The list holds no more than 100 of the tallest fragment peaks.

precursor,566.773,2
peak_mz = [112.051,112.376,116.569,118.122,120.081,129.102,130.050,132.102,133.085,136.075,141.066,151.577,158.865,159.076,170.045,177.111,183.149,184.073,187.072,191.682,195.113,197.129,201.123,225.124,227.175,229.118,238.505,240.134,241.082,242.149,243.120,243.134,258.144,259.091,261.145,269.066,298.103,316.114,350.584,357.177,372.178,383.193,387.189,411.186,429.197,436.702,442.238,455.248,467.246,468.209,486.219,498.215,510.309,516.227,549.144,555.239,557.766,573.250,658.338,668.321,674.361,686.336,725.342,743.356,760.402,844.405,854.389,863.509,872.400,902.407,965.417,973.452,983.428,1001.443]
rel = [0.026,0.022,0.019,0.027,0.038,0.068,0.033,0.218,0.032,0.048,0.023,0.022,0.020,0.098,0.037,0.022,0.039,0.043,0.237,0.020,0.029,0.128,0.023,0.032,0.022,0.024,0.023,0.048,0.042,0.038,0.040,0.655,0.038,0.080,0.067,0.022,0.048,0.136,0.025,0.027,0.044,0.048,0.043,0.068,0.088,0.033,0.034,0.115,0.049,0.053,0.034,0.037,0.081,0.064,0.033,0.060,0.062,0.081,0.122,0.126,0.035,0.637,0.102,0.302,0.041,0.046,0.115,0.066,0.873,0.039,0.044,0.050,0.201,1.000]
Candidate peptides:
#1 KEEEGIGEEL, almost certain, 98%
Modified residues: none | Chemical formula: C47H77N11O21 | Share of listed intensity explained: 77% | Bond coverage: 8 of 9 | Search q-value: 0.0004 | Source protein: Craniofacial development protein 1 (CFDP1, Q9UEE9) | Position in protein: 252-261 | Species: Homo sapiens | Order not shown by the fragments: K1-E2
Labelled peaks:
132.102,y_1
261.145,y_2
258.144,b_2
387.189,b_3
516.227,b_4
573.250,b_5
686.336,b_6
743.356,b_7
372.178,b_7(2+)
872.400,b_8
436.702,b_8(2+)
1001.443,b_9
243.134,y_2-H2O
429.197,y_4-H2O
240.134,b_2-H2O
498.215,b_4-H2O
555.239,b_5-H2O
668.321,b_6-H2O
725.342,b_7-H2O
854.389,b_8-H2O
983.428,b_9-H2O
658.338,a_6
844.405,a_8
973.452,a_9
557.766,p-H2O(2+)
159.076,int(EG-CO)
187.072,int(EG)
241.082,int(EE-H2O)
259.091,int(EE)
298.103,int(EEG-H2O)
316.114,int(EEG)
357.177,int(EGIG)

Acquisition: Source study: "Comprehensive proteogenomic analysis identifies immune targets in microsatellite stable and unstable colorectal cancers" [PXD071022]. Sample origin: Homo sapiens. Recorded for this sample: material: primary tumor tissue (colon); clinical group: colorectal adenocarcinoma; extract: HLA class I peptides (W6/32 immunoprecipitation). The experiment did not involve protease digestion of the sample. Instrument: Orbitrap Ascend.